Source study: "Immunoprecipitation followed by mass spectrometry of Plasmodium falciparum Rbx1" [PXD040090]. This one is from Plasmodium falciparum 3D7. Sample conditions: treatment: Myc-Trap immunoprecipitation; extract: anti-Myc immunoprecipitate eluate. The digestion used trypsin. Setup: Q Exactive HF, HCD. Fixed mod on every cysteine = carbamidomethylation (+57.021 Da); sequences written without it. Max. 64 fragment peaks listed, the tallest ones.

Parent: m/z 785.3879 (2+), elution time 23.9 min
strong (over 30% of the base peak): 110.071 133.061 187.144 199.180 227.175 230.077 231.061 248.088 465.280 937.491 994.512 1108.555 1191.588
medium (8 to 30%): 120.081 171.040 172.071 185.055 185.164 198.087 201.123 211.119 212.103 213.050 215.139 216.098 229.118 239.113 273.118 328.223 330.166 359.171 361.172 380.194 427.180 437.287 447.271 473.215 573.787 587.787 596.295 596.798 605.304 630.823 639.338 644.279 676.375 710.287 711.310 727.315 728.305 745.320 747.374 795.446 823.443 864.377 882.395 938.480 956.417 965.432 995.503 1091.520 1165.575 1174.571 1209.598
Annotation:
ion	m/z
y1 +N	133.061
y2 +D	248.088
y3 +L	361.172
b2 +II	227.175
b3 +T	328.223
b4 +H	465.280
b6 +PN	676.375
b7 +F	823.443
b8 +N	937.491
b9 +G	994.512
b10 +N	1108.555
b11 +T	1209.598
b11^2	605.304
y2-H2O	230.077
y2-NH3	231.061
b4-H2O	447.271
b10-NH3	1091.520
b11-H2O	1191.588
b11-H2O^2	596.295
b11-NH3^2	596.798
a2	199.180
a4	437.287
a7	795.446
internal NG	172.071
internal IT-CO	187.144
internal NT-H2O	198.087
internal LD-CO	201.123
internal TH-CO	211.119
internal PN	212.103
internal IT	215.139
internal NT	216.098
internal LD	229.118
internal TH	239.113
internal GNT	273.118
internal TLD	330.166
internal PNF	359.171
internal PNFN	473.215
internal PNFNGN	644.279
immonium H	110.071
immonium F	120.081
Candidate: IITHPNFNGNTLDN
Conf.: high, 99%
Formula: C68H104N20O23
Intensity explained: 79%
Bond coverage: 11 of 13
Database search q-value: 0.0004
Source protein: Trypsin (P00761)
Residues: 78-91
Organism: Sus scrofa
Neutral mass: 1568.761 Da
Order taken from the database: P5-N6